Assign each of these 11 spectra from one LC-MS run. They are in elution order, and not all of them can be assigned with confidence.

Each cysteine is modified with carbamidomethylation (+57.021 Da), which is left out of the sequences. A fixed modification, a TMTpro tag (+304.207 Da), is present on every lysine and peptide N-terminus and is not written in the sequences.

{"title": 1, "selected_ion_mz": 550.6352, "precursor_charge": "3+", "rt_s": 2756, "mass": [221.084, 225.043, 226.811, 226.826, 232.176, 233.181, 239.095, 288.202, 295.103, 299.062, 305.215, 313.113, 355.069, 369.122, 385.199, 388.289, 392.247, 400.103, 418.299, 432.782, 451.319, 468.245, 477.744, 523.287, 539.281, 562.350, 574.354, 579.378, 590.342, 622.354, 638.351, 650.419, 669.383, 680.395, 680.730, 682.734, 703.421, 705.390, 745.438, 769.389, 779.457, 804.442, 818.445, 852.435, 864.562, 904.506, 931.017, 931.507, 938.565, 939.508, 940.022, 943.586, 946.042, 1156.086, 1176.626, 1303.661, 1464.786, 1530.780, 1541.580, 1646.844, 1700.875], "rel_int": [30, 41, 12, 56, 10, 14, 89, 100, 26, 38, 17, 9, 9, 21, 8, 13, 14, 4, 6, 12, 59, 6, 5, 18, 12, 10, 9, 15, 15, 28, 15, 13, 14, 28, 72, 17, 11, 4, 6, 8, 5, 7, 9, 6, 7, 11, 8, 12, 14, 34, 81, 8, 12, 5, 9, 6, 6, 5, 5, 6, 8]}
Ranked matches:
- SMVM[Oxidation]TEAQK isolated at M+1 | 70%
- SM[Oxidation]VMTEAQK isolated at M+1 | 25%
Too few site-determining ions to place the modification firmly.
Assigned peaks (first sequence):
  305.215 intact tag
  392.247 b1
  451.319 y1
  523.287 b2
  562.350 y2-NH3
  579.378 y2
  622.354 b3
  650.419 y3
  705.390 b4-CH4SO
  769.389 b4
  779.457 y4

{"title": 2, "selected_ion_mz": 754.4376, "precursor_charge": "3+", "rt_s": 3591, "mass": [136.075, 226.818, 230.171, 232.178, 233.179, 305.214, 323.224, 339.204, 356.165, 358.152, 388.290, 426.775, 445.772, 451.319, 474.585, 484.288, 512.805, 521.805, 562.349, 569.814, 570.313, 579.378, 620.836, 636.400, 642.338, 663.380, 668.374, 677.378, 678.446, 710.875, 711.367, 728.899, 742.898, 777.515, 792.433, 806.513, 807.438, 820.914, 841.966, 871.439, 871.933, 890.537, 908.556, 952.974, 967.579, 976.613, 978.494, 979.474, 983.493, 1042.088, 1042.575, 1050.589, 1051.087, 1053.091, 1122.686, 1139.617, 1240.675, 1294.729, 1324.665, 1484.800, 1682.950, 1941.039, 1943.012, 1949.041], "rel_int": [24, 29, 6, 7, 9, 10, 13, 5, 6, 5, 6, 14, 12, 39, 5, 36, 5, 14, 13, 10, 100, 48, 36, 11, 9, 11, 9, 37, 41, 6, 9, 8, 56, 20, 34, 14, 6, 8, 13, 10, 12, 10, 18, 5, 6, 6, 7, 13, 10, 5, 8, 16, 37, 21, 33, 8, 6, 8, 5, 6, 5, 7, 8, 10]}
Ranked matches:
- KDDGN[Deamidated]TIMVVQK | 99%
Precursor mass error: -0.4 ppm
Assigned peaks:
  305.214 intact tag
  426.775 b2^2
  451.319 y1
  484.288 b3^2
  562.349 y2-NH3
  570.313 b5^2
  579.378 y2
  620.836 b6^2
  668.374 b7-H2O^2
  677.378 b7^2
  678.446 y3
  742.898 b8^2
  777.515 y4
  792.433 b9^2
  841.966 b10^2
  908.556 y5
  1122.686 y7
  1139.617 b5
  1240.675 b6
  1294.729 y9
  1484.800 b8

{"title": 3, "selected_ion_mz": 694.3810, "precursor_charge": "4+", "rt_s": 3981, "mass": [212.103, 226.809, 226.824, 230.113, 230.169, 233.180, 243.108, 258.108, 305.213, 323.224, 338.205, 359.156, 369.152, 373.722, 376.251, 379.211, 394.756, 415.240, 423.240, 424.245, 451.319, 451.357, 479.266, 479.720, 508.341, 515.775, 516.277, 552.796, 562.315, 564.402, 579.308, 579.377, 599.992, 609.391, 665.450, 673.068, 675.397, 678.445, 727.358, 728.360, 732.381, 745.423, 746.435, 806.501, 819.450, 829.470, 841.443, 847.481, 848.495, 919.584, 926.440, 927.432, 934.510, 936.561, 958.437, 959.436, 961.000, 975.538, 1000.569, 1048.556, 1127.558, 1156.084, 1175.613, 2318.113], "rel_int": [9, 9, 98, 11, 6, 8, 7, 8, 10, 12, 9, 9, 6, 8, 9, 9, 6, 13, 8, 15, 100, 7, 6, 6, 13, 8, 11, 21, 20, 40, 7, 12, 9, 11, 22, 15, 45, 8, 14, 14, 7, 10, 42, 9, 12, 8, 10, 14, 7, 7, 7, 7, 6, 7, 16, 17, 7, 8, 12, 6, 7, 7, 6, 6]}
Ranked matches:
- AEGLATQEALNQSGVSTM[Oxidation]TLK isolated at M+1 | 98%
Assigned peaks:
  305.213 intact tag
  359.156 internal-TQE
  376.251 b1
  451.319 y1
  562.315 b3
  564.402 y2
  665.450 y3
  675.397 b4
  746.435 b5
  829.470 b6-H2O
  847.481 b6
  936.561 y6-CH4SO
  975.538 b7
  1000.569 y6
  1175.613 b9

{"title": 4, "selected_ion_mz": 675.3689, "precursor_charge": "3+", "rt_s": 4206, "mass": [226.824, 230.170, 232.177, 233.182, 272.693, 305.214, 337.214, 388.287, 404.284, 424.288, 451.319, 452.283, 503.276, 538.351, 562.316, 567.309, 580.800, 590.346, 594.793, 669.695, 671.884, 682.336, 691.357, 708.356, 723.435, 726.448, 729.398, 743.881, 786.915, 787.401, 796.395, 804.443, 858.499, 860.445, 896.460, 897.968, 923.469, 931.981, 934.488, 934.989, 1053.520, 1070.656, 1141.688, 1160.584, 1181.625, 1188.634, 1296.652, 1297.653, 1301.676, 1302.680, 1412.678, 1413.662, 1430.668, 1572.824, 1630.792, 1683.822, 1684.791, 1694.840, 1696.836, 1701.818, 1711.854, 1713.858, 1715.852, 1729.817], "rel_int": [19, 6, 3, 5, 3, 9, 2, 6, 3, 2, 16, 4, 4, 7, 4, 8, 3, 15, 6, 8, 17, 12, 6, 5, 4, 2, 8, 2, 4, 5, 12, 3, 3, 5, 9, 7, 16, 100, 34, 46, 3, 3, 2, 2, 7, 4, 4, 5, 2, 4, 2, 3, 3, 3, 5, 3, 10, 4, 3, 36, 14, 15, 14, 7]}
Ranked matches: not identified

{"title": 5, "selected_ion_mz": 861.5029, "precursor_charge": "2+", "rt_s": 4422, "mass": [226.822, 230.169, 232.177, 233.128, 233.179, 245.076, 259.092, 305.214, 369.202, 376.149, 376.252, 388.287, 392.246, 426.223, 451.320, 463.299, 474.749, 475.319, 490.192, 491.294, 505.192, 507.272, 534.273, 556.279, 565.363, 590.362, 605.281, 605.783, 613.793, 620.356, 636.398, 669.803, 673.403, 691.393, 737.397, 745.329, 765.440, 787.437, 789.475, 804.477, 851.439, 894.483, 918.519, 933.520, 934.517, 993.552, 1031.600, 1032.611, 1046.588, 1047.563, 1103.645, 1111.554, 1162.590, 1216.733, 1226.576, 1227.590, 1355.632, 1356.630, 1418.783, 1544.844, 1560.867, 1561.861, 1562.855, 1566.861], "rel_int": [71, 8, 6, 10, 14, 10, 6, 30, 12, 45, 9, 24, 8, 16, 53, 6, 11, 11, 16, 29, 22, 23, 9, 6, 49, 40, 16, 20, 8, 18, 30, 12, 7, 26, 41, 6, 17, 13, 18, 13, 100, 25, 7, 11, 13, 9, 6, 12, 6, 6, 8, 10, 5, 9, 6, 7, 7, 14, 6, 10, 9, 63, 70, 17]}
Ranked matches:
- SDLALELD[Dehydrated]GAK | 85%
Precursor mass error: +3.3 ppm
Assigned peaks:
  305.214 intact tag
  392.246 b1
  451.320 y1
  507.272 b2
  620.356 b3
  691.393 b4
  789.475 y5
  804.477 b5
  918.519 y6
  933.520 b6
  934.517 b6 iso1
  1031.600 y7

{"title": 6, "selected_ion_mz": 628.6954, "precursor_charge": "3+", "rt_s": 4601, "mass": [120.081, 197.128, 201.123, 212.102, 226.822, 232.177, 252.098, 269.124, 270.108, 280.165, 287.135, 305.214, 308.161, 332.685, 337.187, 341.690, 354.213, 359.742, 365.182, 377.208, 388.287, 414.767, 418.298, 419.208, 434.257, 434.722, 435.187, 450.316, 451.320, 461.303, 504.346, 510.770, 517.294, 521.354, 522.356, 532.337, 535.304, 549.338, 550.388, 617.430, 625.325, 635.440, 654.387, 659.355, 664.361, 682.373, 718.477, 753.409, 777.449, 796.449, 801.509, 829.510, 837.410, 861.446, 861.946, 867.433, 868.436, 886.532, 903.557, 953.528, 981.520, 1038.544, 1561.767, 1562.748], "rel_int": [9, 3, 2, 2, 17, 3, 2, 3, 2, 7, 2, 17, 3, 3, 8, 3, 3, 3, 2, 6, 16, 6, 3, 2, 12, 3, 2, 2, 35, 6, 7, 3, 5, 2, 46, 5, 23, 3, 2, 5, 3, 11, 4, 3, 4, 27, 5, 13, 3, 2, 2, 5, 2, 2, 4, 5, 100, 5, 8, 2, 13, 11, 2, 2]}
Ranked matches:
- ETFADIGQT[Dehydrated]LAK | 90%
Precursor mass error: -0.3 ppm
Assigned peaks:
  120.081 Imm-F
  197.128 internal-T[Dehydrated]L
  212.102 internal-QT[Dehydrated]
  269.124 internal-GQT[Dehydrated]
  305.214 intact tag
  359.742 y4^2
  414.767 y5-H2O^2
  434.257 b1
  435.187 internal-TFAD
  451.320 y1
  504.346 y2-H2O
  517.294 b2-H2O
  522.356 y2
  535.304 b2
  617.430 y3-H2O
  635.440 y3
  664.361 b3-H2O
  682.373 b3
  718.477 y4
  753.409 b4
  829.510 y5-NH3
  868.436 b5
  886.532 y6-NH3
  903.557 y6
  953.528 a6
  981.520 b6
  1038.544 b7

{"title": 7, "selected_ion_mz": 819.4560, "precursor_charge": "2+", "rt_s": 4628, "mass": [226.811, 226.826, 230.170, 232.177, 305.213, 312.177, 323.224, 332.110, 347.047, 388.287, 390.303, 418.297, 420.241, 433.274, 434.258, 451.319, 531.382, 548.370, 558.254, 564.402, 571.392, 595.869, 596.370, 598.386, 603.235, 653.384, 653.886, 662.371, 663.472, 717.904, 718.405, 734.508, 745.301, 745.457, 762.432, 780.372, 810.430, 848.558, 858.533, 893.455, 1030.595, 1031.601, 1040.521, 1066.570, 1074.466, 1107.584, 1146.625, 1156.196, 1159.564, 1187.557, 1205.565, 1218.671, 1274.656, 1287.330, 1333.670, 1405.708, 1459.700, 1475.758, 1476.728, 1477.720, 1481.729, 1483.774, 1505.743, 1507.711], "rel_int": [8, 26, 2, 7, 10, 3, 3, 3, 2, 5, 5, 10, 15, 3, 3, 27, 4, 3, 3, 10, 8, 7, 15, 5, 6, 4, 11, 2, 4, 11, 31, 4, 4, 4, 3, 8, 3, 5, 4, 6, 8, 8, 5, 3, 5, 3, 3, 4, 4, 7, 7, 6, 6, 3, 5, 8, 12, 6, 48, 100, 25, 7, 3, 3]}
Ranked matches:
- N[Deamidated]SSADLFFK | 65%
Assigned peaks:
  305.213 intact tag
  420.241 b1
  451.319 y1
  598.386 y2
  745.457 y3
  780.372 b5
  858.533 y4
  893.455 b6
  1040.521 b7
  1218.671 y8

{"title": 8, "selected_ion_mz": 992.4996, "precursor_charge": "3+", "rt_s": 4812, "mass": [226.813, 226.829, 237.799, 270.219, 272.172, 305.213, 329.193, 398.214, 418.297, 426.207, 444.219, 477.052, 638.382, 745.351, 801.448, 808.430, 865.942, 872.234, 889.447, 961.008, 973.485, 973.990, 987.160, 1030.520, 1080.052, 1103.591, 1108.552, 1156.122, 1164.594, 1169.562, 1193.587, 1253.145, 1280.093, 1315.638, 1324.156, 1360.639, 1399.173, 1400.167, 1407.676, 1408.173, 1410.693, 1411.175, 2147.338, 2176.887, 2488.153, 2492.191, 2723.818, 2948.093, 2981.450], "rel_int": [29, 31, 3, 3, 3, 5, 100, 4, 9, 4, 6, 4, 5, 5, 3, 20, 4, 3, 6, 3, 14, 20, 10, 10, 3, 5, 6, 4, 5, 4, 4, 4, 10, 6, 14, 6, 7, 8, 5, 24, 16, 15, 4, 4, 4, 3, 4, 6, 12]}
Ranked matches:
- LGYYNDTNDNRELLTAGLGFN[Deamidated]GPR | 99%
Precursor mass error: +0.8 ppm
Assigned peaks:
  272.172 y2
  305.213 intact tag
  329.193 y3
  418.297 b1
  426.207 y4-H2O
  444.219 y4
  638.382 b3
  801.448 b4
  808.430 y15^2
  865.942 y16^2
  889.447 y9
  973.485 y18^2
  973.990 y18^2 iso1
  1030.520 b6
  1103.591 y11
  1164.594 b18^2
  1169.562 y21^2
  1315.638 b21-NH3^2
  1324.156 b21^2
  1360.639 b9

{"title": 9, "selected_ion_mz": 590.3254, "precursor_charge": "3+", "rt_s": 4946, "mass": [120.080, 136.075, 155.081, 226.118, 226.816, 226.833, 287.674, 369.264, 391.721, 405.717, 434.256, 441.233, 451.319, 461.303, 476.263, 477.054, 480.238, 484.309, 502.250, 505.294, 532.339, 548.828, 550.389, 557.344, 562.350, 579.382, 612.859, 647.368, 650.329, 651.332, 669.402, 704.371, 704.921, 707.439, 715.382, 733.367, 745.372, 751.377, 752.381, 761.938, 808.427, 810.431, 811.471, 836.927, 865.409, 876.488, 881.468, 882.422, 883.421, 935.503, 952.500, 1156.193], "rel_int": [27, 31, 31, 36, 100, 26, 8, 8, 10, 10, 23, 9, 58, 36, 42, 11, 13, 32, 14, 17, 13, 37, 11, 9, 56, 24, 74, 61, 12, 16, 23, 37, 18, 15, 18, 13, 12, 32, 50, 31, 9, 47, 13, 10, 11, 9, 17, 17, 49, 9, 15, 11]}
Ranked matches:
- EVGGYAALLN[Deamidated]GLMR | 60%
Assigned peaks:
  136.075 Imm-Y
  434.256 b1
  476.263 y4
  562.350 a3
  647.368 b4
  704.371 y6
  810.431 b5
  881.468 b6
  952.500 b7

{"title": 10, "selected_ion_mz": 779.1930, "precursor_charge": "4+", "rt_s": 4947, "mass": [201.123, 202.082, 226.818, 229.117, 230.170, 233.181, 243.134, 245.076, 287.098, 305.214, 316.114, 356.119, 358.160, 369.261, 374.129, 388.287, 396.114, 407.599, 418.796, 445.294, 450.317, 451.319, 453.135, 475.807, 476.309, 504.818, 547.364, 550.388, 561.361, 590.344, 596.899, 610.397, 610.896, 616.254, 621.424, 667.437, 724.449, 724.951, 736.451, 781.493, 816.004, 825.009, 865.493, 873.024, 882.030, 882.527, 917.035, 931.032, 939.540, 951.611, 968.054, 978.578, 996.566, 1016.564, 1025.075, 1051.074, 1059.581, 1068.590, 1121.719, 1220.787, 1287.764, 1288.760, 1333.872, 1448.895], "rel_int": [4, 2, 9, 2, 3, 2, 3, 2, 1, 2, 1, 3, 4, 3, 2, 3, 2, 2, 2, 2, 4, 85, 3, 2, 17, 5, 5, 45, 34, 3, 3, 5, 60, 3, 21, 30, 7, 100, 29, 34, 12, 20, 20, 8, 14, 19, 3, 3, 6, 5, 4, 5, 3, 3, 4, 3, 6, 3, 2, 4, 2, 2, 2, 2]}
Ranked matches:
- KVDGLVLDLSNN[Deamidated]GGGSLEDAVK | 85%
- KVDGLVLDLSN[Deamidated]NGGGSLEDAVK | 15%
Too few site-determining ions to place the modification firmly.
Precursor mass error: -0.3 ppm
Assigned peaks (first sequence):
  201.123 internal-LS
  202.082 internal-SN
  229.117 internal-LD
  243.134 internal-LE
  245.076 internal-ED
  287.098 internal-NN[Deamidated]G
  305.214 intact tag
  316.114 internal-EDA
  358.160 internal-LED
  369.261 b1^2
  374.129 internal-SNN[Deamidated]G
  418.796 b2^2
  451.319 y1
  476.309 b3^2
  504.818 b4^2
  550.388 y2
  561.361 b5^2
  610.896 b6^2
  621.424 y3
  667.437 b7^2
  724.951 b8^2
  736.451 y4
  781.493 b9^2
  816.004 b10-H2O^2
  825.009 b10^2
  865.493 y5
  873.024 b11-H2O^2
  882.030 b11^2
  882.527 b11^2 iso1
  931.032 b12-NH3^2
  939.540 b12^2
  951.611 b3
  968.054 b13^2
  978.578 y6
  996.566 b14^2
  1016.564 b15-NH3^2
  1025.075 b15^2
  1059.581 b16-H2O^2
  1068.590 b16^2
  1121.719 b5
  1220.787 b6
  1333.872 b7
  1448.895 b8

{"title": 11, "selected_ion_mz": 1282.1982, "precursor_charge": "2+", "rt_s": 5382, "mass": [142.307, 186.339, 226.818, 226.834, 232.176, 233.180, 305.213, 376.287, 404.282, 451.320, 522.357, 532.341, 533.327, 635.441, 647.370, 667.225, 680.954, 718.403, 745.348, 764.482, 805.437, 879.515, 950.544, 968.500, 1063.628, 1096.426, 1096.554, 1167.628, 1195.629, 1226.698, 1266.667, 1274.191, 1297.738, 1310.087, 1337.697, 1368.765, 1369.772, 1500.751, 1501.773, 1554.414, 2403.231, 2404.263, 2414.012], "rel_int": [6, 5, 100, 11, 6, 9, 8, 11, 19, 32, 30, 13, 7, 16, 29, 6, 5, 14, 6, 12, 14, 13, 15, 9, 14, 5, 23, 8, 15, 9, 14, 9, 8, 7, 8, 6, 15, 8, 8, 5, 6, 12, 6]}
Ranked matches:
- VQN[Deamidated]ASYQVAAYLADEIAK | 75%
- VQ[Deamidated]NASYQVAAYLADEIAK | 25%
Too few site-determining ions to place the modification firmly.
Assigned peaks (first sequence):
  305.213 intact tag
  376.287 a1
  404.282 b1
  451.320 y1
  522.357 y2
  532.341 b2
  635.441 y3
  647.370 b3
  718.403 b4
  764.482 y4
  805.437 b5
  879.515 y5
  950.544 y6
  968.500 b6
  1063.628 y7
  1096.554 b7
  1167.628 a8
  1195.629 b8
  1226.698 y8
  1266.667 b9
  1297.738 y9
  1337.697 b10
  1368.765 y10
  1500.751 b11

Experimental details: Enzyme: trypsin. Analysis was carried out on Orbitrap Fusion Lumos.